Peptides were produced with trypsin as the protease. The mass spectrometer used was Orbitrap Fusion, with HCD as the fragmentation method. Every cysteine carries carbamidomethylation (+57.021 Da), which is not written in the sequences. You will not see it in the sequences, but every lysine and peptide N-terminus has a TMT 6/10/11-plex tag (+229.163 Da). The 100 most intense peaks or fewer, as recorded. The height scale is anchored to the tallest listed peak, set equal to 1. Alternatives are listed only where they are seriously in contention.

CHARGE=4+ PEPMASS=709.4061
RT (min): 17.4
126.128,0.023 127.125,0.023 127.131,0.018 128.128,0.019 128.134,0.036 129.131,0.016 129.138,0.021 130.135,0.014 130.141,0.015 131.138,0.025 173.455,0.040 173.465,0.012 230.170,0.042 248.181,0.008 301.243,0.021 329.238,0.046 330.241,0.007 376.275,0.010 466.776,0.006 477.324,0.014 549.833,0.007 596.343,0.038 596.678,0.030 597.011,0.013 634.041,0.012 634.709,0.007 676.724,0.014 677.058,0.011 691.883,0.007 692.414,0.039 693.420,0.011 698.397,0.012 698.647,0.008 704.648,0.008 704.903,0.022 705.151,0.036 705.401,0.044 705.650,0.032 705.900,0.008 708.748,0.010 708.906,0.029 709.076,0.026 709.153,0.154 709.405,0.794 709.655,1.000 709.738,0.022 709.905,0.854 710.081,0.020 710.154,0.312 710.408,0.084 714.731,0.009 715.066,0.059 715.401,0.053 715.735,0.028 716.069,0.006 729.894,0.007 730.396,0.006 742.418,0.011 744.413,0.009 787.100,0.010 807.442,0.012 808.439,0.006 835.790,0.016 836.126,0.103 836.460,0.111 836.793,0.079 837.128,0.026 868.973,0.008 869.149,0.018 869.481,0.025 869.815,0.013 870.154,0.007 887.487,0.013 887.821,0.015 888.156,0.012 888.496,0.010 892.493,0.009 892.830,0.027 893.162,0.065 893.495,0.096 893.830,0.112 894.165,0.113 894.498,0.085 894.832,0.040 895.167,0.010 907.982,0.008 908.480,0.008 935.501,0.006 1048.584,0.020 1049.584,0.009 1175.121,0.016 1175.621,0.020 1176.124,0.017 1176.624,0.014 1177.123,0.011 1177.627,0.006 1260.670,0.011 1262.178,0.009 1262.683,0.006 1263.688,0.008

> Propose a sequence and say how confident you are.
VPGEKESEKDLQDSQTK, probability 0.99

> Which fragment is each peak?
{"126.128": "reporter", "127.125": "reporter", "127.131": "reporter", "128.128": "reporter", "128.134": "reporter", "129.131": "reporter", "129.138": "reporter", "130.135": "reporter", "130.141": "reporter", "131.138": "reporter", "230.170": "whole tag", "301.243": "a_1", "329.238": "b_1", "330.241": "b_1 isotope", "376.275": "y_1", "477.324": "y_2", "549.833": "b_6++", "596.343": "b_10+++", "596.678": "b_10+++ isotope", "597.011": "b_10+++ 2nd isotope", "634.041": "b_11+++", "676.724": "b_12+++", "677.058": "b_12+++ isotope", "692.414": "y_4", "693.420": "y_4 isotope", "704.903": "precursor-H2O++++", "705.151": "precursor-NH3++++", "705.401": "precursor-NH3++++ isotope", "705.650": "precursor-NH3++++ 2nd isotope", "705.900": "precursor-NH3++++ 3rd isotope", "709.405": "precursor++++", "709.655": "precursor++++ isotope", "709.905": "precursor++++ 2nd isotope", "710.154": "precursor++++ 3rd isotope", "715.066": "b_13+++", "715.401": "b_13+++ isotope", "715.735": "b_13+++ 2nd isotope", "716.069": "b_13+++ 3rd isotope", "807.442": "y_5", "808.439": "y_5 isotope", "836.126": "y_16+++", "836.460": "y_16+++ isotope", "836.793": "y_16+++ 2nd isotope", "837.128": "y_16+++ 3rd isotope", "868.973": "y_11++", "935.501": "y_6", "1048.584": "y_7", "1049.584": "y_7 isotope"}

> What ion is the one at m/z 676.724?
m/z 676.724, ion b_12+++, the first 12 residues (VPGEKESEKDLQ), charge 3+.